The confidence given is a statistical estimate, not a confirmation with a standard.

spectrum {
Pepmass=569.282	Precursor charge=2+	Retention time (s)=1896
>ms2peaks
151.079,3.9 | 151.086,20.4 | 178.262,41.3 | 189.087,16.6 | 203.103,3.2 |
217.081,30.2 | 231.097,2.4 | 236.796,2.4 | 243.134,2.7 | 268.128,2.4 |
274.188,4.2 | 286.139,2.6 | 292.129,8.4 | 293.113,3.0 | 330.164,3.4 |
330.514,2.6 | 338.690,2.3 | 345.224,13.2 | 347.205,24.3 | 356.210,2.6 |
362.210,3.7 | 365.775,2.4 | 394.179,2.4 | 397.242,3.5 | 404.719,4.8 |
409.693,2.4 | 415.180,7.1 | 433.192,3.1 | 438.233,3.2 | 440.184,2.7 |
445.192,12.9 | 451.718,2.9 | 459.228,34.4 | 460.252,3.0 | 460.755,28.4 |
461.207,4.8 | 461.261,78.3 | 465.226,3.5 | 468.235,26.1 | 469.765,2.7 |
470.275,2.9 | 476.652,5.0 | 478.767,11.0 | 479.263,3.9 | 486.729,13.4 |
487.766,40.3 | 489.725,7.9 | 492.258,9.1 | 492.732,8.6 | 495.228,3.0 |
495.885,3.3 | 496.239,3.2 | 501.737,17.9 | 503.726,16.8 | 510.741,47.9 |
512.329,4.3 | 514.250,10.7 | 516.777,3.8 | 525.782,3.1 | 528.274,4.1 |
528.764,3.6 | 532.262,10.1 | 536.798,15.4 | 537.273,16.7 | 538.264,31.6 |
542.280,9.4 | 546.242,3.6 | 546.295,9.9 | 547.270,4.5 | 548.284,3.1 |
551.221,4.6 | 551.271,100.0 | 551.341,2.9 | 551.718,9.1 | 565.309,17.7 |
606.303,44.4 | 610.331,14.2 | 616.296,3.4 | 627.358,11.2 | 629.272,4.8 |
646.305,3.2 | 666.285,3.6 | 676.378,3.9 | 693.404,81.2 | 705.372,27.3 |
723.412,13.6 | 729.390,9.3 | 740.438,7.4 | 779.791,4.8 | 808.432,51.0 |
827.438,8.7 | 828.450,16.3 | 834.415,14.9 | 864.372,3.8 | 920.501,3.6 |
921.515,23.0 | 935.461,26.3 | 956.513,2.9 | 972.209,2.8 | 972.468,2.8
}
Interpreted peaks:
ion	m/z
y2 +RV	274.19
y3 +A	345.22
y4 +M[+15.9949]	492.26
y5 +N	606.30
y6 +V	705.37
y7 +E	834.42
y8 +T	935.46
y8^2	468.24
b2 +TT	203.10
b4 +TE	433.19
b5 +V	532.26
b6 +N	646.31
b8 +M[+15.9949]A	864.37
b9^2 +R	510.74
y8-H2O^2	459.23
b3-H2O	286.14
b4-H2O	415.18
b5-H2O	514.25
b6-NH3	629.27
b9-H2O^2	501.74
int. TEV	330.16
Putative IDs: {"TTTEVNM[+15.9949]ARV": "99%"}
PTMs: oxidation on M7
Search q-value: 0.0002
Protein: Prefoldin subunit 3 (VBP1, P61758)
Residues: 170-179
Organism: Homo sapiens
Measured neutral mass: 1136.549 Da

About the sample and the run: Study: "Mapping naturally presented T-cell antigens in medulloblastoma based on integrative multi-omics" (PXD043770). Material from Homo sapiens was analysed. Recorded for this sample: material: brain tumor tissue; clinical group: medulloblastoma; extract: HLA class I immunoprecipitation (W6/32). Proteolytic digestion was not part of the sample preparation. Run on Orbitrap Fusion Lumos, fragmented with CID.